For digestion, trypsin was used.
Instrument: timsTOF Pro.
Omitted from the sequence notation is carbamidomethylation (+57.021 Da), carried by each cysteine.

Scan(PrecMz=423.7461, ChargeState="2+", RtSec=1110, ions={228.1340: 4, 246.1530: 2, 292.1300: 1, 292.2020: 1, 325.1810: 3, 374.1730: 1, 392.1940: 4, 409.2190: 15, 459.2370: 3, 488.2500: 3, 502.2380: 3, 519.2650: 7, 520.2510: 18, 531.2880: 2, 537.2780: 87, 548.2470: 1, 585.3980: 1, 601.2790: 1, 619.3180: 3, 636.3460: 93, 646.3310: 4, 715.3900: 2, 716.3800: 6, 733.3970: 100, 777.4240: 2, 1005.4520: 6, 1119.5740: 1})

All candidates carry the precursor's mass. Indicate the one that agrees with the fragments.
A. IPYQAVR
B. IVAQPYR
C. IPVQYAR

C: IPVQYAR. Matches (b and y ions) = 2 for A, 1 for B and 5 for C.

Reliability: secure
Fragment annotation: 228.1340 internal VQ, 246.1530 y2, 292.1300 internal QY, 292.2020 b3-H2O, 392.1940 y3-NH3, 409.2190 y3, 488.2500 internal PVQY, 519.2650 y4-H2O, 520.2510 y4-NH3, 537.2780 y4, 619.3180 y5-NH3, 636.3460 y5, 733.3970 y6